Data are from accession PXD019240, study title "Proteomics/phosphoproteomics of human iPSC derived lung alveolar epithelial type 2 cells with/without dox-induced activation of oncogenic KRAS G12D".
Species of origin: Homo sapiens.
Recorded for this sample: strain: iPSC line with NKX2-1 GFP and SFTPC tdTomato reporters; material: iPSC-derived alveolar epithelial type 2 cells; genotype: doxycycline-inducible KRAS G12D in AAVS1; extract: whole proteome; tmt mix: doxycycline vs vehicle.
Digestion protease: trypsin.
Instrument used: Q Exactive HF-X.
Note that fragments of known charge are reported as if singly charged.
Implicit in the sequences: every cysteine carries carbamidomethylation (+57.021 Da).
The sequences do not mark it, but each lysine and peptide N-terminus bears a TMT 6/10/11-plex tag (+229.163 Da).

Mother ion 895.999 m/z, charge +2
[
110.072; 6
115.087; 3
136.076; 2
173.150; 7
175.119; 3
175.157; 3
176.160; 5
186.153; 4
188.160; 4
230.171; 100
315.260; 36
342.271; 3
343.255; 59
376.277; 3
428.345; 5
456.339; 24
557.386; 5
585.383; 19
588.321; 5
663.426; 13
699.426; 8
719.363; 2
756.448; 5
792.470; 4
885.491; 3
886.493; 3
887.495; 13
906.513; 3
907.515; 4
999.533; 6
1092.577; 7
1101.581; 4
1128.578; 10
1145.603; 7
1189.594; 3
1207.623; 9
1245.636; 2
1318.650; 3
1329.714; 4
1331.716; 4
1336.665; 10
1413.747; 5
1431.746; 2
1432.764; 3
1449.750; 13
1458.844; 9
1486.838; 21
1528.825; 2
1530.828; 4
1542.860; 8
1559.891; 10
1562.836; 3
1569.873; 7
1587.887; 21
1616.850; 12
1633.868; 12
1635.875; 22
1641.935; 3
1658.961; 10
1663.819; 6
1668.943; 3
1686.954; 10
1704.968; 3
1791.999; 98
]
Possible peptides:
* IIENGENEKTVS 99%
Share of listed intensity explained: 46%
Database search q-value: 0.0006
Source protein: Oligoribonuclease, mitochondrial (REXO2, Q9Y3B8)
Location: 226-237
Neutral mass: 1789.983 Da
Stretches of unproven order: K9-S12
Fragment annotation: intact tag (230.171) | a1 (315.260) | b1 (343.255) | a2 (428.345) | b2 (456.339) | a3 (557.386) | b3 (585.383) | y4 (663.426) | b4 (699.426) | b5 (756.448) | y5 (792.470) | b6 (885.491) | b6 M+1 (886.493) | precursor-NH3^2 (887.495) | y6 (906.513) | y6 M+1 (907.515) | b7 (999.533) | y8 (1092.577) | b8 (1128.578) | y9-NH3 (1189.594)